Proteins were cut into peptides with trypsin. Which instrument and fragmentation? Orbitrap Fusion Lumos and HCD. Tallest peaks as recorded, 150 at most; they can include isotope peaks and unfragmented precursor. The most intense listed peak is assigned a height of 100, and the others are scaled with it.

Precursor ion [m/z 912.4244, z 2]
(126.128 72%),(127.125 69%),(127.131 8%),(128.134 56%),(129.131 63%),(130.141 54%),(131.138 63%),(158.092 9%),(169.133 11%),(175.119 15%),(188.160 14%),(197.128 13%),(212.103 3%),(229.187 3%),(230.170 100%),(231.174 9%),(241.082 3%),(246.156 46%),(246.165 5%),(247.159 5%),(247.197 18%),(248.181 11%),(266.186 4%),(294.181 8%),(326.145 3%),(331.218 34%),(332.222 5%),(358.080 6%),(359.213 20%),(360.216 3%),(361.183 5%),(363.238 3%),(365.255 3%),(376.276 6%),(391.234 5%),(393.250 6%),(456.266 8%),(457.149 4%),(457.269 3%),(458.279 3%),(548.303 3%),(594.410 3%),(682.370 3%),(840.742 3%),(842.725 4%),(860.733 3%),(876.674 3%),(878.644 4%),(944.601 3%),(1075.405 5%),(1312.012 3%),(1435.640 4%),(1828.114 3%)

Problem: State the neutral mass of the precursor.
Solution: 1822.834 Da, obtained as 2 × (m/z − 1.00728).

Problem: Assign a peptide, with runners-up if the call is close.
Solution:
  (+229.16)-EPPPVVNY(+79.97)EEDAR [99%]

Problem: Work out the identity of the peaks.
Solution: [(126.128, "tag reporter"), (127.125, "tag reporter"), (127.131, "tag reporter"), (128.134, "tag reporter"), (129.131, "tag reporter"), (130.141, "tag reporter"), (131.138, "tag reporter"), (158.092, "y1-NH3"), (175.119, "y1"), (230.170, "tag ion"), (231.174, "tag ion isotope"), (246.156, "y2"), (247.159, "y2 isotope"), (294.181, "internal PPV"), (331.218, "a1"), (332.222, "a1 isotope"), (359.213, "b1"), (360.216, "b1 isotope"), (361.183, "y3"), (391.234, "internal PPPV"), (393.250, "internal PPVV"), (456.266, "b2"), (457.149, "internal VNY(+79.97)"), (457.269, "b2 isotope"), (1075.405, "y8")]

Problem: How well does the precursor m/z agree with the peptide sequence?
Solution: Theory gives m/z 912.4244; the error is then +0.1 ppm.